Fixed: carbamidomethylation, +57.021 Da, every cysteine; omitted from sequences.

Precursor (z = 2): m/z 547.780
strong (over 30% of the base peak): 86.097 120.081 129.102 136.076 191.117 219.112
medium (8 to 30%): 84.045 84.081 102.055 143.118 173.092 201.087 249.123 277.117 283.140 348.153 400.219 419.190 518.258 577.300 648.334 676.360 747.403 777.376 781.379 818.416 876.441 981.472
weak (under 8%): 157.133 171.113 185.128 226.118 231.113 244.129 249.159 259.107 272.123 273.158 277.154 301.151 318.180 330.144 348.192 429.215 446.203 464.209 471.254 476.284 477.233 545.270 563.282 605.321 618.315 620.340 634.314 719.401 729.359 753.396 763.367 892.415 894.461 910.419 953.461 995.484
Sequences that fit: {"FAIEGIMADK": "98%"}
Formula: C49H79N11O15S; Theoretical neutral mass: 1093.5478 Da; Intensity explained: 51%; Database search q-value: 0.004; From protein: U-box domain-containing protein (SMACR_04077, A0A8S8ZK50); Protein positions: 594-603; Organism: Sordaria macrospora; Neutral mass: 1093.545 Da; Order not shown by the fragments: F1-A2, M7-K10
Fragment assignments: 120.08 is Imm-F; 86.10 is Imm-L/I; 219.11 is b2+; 129.10 is y1-H2O+; 191.12 is a2+; 102.06 is Imm-E; 84.08 is Imm-K-NH3; 876.44 is y8+; 577.30 is y5+; 84.05 is Imm-E-H2O; 518.26 is b5+; 763.37 is y7+; 464.21 is y4+; 634.31 is y6+; 244.13 is y2-H2O+; 446.20 is y4-H2O+

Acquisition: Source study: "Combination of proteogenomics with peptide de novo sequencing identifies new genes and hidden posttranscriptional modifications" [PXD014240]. The origin of the sample is Sordaria macrospora. The sample: strain: R19027 (wild type); genotype: wild type; genome: PRJNA391581; material: mycelium; time: 7 days; medium: BMM liquid medium; method: trypsin digestion, pH 8. The proteins underwent trypsin digestion.